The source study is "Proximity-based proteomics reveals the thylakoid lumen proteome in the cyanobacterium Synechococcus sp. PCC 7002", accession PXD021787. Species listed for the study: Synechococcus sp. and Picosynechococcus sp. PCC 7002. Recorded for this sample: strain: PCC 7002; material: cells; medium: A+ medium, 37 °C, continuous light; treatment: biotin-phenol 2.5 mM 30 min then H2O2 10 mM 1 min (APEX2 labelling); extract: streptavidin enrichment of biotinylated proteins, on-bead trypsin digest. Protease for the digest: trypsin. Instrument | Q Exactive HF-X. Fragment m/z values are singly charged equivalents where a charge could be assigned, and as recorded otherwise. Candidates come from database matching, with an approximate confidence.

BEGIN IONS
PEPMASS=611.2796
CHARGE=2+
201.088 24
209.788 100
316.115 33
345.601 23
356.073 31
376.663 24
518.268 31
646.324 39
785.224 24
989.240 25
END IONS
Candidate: AEDLM[Oxidation]QAASNR (prob. 0.90)
Theoretical neutral mass: 1220.5456 Da
Explained intensity: 36%
Backbone bonds with an ion: 4 of 10
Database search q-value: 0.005
Fragment annotation:
| m/z | ion |
|---|---|
| 518.268 | y5 |
| 646.324 | y6 |
| 201.088 | b2 |
| 316.115 | b3 |